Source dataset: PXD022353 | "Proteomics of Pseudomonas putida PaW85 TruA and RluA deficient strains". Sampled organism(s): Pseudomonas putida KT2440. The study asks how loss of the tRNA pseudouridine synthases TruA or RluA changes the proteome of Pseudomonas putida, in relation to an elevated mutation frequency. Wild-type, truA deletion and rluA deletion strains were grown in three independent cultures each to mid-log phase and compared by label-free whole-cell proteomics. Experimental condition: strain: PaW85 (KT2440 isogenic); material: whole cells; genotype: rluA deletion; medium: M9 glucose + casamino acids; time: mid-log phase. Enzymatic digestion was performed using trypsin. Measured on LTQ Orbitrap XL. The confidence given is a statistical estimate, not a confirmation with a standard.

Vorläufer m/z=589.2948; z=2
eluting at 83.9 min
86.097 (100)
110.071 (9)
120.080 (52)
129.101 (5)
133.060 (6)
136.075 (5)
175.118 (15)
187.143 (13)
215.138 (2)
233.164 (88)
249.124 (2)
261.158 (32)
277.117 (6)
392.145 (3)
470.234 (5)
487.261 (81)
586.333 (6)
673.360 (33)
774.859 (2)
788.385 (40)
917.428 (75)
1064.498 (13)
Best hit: IFEDSVPTNR [almost certain, 99%]
Monoisotopic mass: 1176.5775 Da
Precursor mass error: -2.1 ppm
Intensity explained: 93%
Bond coverage: 7 of 9
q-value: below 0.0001
Source protein: Helicase HerA central domain-containing protein (PP_4448, Q88EL4)
Location: 109-118
Protein's organism: Pseudomonas putida
Residues whose order the peaks leave open: E3-D4, T8-N9
What each peak is:
86.097 imm. L/I
233.164 a2
487.261 y4
917.428 y8
120.080 imm. F
788.385 b7
673.360 y6
261.158 b2
175.118 y1
1064.498 y9
277.117 internal-FE
586.333 y5
470.234 y4-17
392.145 internal-FED
249.124 internal-FE-28